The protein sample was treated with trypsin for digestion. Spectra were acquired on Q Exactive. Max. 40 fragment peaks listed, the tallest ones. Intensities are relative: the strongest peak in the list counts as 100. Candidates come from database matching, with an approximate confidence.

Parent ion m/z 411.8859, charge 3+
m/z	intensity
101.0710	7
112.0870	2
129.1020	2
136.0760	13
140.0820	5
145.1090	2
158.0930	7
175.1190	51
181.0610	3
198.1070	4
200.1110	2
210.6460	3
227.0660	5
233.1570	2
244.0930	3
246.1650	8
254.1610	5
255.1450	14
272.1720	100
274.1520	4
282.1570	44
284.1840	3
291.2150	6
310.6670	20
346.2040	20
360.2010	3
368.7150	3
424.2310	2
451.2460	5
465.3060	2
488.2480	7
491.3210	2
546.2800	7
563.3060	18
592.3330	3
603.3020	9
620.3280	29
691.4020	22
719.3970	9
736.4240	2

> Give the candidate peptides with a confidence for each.
(+144.10)-RFDGVQDPR - very strong

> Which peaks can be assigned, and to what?
ion	m/z
y1	175.1190
y2	272.1720
b3	563.3060
b3 2+	282.1570
b4	620.3280
b4 2+	310.6670
b5	719.3970
b5 2+	360.2010
b6 2+	424.2310
y1-NH3	158.0930
y2-H2O	254.1610
y2-NH3	255.1450
b3-NH3	546.2800
b4-NH3	603.3020
a4	592.3330
a5	691.4020
internal-QD	244.0930
Q immonium	101.0710
R-NH3 immonium	112.0870
cleaved tag	145.1090

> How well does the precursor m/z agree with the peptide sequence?
Error in ppm: -2.0 (calculated m/z 411.8867).

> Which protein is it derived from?
Membrane-associated progesterone receptor component 1 (Pgrmc1, O55022), residues 80 to 88.

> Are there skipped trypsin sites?
Yes, 1; the enzyme did not cut after R1.